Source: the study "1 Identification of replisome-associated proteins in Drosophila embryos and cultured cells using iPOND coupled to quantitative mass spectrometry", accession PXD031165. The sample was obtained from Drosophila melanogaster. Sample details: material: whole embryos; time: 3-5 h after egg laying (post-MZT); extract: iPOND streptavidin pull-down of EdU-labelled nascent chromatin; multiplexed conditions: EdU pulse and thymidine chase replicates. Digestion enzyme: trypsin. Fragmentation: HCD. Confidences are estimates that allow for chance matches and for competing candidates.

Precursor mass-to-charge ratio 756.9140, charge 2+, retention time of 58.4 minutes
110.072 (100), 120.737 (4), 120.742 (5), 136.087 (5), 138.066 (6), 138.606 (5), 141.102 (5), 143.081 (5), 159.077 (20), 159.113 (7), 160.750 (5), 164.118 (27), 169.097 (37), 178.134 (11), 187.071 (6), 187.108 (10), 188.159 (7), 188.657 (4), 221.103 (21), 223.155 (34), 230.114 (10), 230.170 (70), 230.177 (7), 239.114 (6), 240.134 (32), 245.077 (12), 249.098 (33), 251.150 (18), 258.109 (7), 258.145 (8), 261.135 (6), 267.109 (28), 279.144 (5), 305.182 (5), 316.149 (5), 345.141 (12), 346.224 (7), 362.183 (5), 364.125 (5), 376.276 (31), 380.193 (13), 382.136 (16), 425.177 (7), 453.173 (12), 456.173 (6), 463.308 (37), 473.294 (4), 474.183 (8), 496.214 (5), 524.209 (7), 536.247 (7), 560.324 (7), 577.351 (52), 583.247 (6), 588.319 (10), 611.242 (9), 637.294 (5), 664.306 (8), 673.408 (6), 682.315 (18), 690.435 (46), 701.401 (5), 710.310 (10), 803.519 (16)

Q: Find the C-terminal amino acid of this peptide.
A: Residue: lysine (K).

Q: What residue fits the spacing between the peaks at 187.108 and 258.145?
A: Peak-to-peak difference 71.037; matches alanine (A), residue mass 71.037.

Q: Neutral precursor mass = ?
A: Applying (m/z − 1.00728) × 2 yields 1511.813 Da.

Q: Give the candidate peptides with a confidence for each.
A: VSAADEHIINSK[+229.1629]
Est. probability: 99%

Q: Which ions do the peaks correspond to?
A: 110.072 (Imm-H), 230.170 (tag ion), 577.351 (y3), 690.435 (y4), 169.097 (b2-H2O), 463.308 (y2), 223.155 (int HI-CO), 249.098 (int EH-H2O), 240.134 (b3-H2O), 376.276 (y1), 267.109 (int EH), 159.077 (int SA), 682.315 (a7), 251.150 (int HI), 382.136 (int DEH), 803.519 (y5), 380.193 (int EHI), 345.141 (int SAAD), 453.173 (int ADEH), 245.077 (int DE), 710.310 (b7), 230.114 (int SAA), 187.108 (b2), 258.145 (b3), 258.109 (int AAD), 159.113 (a2), 560.324 (y3-NH3), 187.071 (int AD), 239.114 (int EH-CO), 673.408 (y4-NH3), 364.125 (int DEH-H2O), 362.183 (int EHI-H2O), 143.081 (int AA)

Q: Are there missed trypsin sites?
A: Zero.

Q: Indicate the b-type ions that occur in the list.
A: b2, b3 and b7.

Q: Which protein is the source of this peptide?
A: RNA-binding protein squid (sqd, Q08473), residues 113 to 124.